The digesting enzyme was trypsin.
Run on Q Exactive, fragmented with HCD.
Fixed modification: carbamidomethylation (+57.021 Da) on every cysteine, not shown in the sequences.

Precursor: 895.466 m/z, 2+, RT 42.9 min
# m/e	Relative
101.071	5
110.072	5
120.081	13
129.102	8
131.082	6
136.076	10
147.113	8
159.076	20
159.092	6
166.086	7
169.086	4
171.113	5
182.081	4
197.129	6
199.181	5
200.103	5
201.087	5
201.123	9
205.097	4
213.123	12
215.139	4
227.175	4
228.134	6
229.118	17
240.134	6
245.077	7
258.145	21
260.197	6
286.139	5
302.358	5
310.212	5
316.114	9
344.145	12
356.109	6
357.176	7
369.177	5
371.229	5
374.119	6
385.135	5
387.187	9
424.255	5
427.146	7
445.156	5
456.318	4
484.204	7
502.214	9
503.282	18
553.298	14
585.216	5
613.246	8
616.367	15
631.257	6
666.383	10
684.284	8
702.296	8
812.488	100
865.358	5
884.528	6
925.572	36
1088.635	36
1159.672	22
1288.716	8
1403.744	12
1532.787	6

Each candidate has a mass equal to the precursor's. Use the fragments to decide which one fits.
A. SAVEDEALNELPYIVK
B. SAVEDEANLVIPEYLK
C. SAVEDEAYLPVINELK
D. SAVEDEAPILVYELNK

Answer C: SAVEDEAYLPVINELK. Matching the b and y ions to the spectrum gives 12 for A, 13 for B, 18 for C and 13 for D.

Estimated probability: 0.99
Peak assignments:
147.113	y1
260.197	y2
503.282	y4
616.367	y5
812.488	y7
925.572	y8
1088.635	y9
1159.672	y10
1288.716	y11
1403.744	y12
1532.787	y13
159.076	b2
258.145	b3
387.187	b4
502.214	b5
631.257	b6
702.296	b7
865.358	b8
129.102	y1-18
371.229	y3-18
240.134	b3-18
369.177	b4-18
484.204	b5-18
613.246	b6-18
684.284	b7-18
131.082	a2
171.113	internal AV
197.129	internal PV
201.087	internal EA
201.123	internal VE-28
228.134	internal IN
229.118	internal VE
245.077	internal ED
310.212	internal LPV
316.114	internal DEA
344.145	internal VED
356.109	internal EDE-18
357.176	internal INE
374.119	internal EDE
424.255	internal PVIN
445.156	internal EDEA
553.298	internal PVINE
666.383	internal PVINEL
136.076	imm. Y